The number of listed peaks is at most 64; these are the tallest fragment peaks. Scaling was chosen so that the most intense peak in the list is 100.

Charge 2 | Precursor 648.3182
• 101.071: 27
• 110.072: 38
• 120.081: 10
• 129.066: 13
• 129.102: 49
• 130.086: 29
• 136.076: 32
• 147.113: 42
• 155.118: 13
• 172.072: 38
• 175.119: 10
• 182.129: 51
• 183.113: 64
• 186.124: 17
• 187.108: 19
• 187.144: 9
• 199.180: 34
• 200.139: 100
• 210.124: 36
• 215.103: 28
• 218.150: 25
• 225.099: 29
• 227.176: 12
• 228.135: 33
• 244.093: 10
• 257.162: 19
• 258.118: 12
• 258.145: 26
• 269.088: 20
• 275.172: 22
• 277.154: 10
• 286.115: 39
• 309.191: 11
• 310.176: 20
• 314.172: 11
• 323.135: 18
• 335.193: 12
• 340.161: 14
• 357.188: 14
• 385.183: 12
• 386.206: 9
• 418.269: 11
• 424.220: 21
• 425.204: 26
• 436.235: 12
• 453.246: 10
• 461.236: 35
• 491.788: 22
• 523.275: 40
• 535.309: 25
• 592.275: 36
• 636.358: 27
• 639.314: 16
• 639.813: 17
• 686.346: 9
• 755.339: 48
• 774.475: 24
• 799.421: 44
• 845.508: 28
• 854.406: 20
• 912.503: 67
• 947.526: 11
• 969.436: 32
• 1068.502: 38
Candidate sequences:
  QVVDVYMGEQK (0.99)
PTMs: none
Precursor mass error: -0.7 ppm
Intensity explained: 49%
Precursor neutral mass: 1294.622 Da
Residues the ladder does not order: Q1-V2, G8-E9
Peak labels:
• 101.071: 27 a1
• 110.072: 38 none
• 120.081: 10 none
• 129.066: 13 none
• 129.102: 49 y1-H2O
• 130.086: 29 y1-NH3
• 136.076: 32 Imm-Y
• 147.113: 42 y1
• 155.118: 13 none
• 172.072: 38 none
• 175.119: 10 none
• 182.129: 51 none
• 183.113: 64 none
• 186.124: 17 none
• 187.108: 19 int(VD-CO)
• 187.144: 9 none
• 199.180: 34 none
• 200.139: 100 a2
• 210.124: 36 b2-H2O
• 215.103: 28 int(VD)
• 218.150: 25 none
• 225.099: 29 none
• 227.176: 12 none
• 228.135: 33 b2
• 244.093: 10 none
• 257.162: 19 y2-H2O
• 258.118: 12 none
• 258.145: 26 y2-NH3
• 269.088: 20 none
• 275.172: 22 y2
• 277.154: 10 none
• 286.115: 39 none
• 309.191: 11 b3-H2O
• 310.176: 20 b3-NH3
• 314.172: 11 int(VVD)
• 323.135: 18 none
• 335.193: 12 none
• 340.161: 14 none
• 357.188: 14 none
• 385.183: 12 none
• 386.206: 9 y3-H2O
• 418.269: 11 none
• 424.220: 21 b4-H2O
• 425.204: 26 b4-NH3
• 436.235: 12 none
• 453.246: 10 none
• 461.236: 35 y4
• 491.788: 22 none
• 523.275: 40 none
• 535.309: 25 none
• 592.275: 36 y5
• 636.358: 27 none
• 639.314: 16 parent-H2O++
• 639.813: 17 parent-H2O++ iso1
• 686.346: 9 b6-H2O
• 755.339: 48 y6
• 774.475: 24 none
• 799.421: 44 none
• 845.508: 28 none
• 854.406: 20 y7
• 912.503: 67 none
• 947.526: 11 none
• 969.436: 32 y8
• 1068.502: 38 y9
Probably mixed in: GNNVLYISTSTK [z=2] - b2 172.072, b3 286.115, y3 335.193, b4 385.183, y5 523.275, y6 636.358, y7 799.421, y8 912.503

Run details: Protease used: trypsin. Fragmentation: HCD.